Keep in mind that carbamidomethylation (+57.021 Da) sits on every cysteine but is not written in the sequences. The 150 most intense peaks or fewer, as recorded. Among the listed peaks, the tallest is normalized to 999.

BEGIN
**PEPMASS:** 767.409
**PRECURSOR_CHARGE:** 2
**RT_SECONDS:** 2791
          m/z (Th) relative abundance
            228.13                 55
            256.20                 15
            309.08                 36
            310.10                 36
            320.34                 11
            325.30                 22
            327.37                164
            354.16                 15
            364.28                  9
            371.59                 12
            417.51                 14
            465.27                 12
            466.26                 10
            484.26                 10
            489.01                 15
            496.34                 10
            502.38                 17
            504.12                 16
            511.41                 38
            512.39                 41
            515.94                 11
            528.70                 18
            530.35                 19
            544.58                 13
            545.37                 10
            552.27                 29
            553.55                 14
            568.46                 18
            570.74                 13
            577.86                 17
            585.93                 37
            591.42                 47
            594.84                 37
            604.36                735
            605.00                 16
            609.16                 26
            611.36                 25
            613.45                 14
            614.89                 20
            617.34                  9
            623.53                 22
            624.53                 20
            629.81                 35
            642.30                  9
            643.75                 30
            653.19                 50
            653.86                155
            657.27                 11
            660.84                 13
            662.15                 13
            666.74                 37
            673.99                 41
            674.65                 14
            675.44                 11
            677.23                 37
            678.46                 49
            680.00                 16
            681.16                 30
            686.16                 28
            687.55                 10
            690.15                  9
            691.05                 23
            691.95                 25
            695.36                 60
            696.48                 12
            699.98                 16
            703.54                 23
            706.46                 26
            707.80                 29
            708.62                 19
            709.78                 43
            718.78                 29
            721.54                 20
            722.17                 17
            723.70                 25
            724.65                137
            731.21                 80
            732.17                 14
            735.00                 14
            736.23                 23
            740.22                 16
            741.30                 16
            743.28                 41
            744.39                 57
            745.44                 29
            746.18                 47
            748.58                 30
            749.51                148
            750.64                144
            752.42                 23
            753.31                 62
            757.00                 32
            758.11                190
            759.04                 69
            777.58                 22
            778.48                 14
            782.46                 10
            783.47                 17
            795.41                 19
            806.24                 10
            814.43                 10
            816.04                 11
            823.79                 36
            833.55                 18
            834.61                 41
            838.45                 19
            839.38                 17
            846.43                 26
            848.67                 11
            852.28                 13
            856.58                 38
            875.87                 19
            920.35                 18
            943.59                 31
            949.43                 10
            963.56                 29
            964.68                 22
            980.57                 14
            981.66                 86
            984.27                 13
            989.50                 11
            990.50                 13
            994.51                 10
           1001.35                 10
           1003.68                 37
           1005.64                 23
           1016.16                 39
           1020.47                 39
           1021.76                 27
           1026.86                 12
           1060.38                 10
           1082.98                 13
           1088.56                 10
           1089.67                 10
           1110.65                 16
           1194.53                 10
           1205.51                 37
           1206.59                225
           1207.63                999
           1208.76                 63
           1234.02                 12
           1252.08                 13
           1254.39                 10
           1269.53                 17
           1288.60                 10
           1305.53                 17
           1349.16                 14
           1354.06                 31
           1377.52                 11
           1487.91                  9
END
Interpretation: NLVPEFGVSSSHVR[+6.0201]
Confidence: 0.99
Molecular formula: C61[13C]6H106N20O21; Share of listed intensity explained: 44%; Cleavages seen: 7 of 13; Protein: CDP-diacylglycerol--glycerol-3-phosphate 3-phosphatidyltransferase, mitochondrial (Pgs1, Q8BHF7); Protein positions: 82-95; Protein's organism: Mus musculus; Neutral mass: 1532.803 Da; Stretches of unproven order: N1-L2, P4-E5, S10-R14
Identified fragments: 228.13 -> b2 | 327.37 -> b3 | 591.42 -> y5 | 604.36 -> y11++ | 653.86 -> y12++ | 678.46 -> y6 | 758.11 -> precursor-H2O++ | 777.58 -> y7 | 778.48 -> y7 iso1 | 834.61 -> y8 | 856.58 -> b8 | 943.59 -> b9 | 963.56 -> y9-H2O | 981.66 -> y9 | 1207.63 -> y11 | 1208.76 -> y11 iso1

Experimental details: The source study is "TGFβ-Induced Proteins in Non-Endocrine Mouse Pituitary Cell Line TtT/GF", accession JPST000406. Taxon: Mus musculus. Sample details: strain: TtT/GF; material: cultured cells; silac mix: vehicle (light) and TGFβ (heavy); fraction: fraction 14. Proteolytic enzyme: trypsin. Acquired on LTQ Orbitrap. The fragment scans are low resolution (about ±0.5 m/z).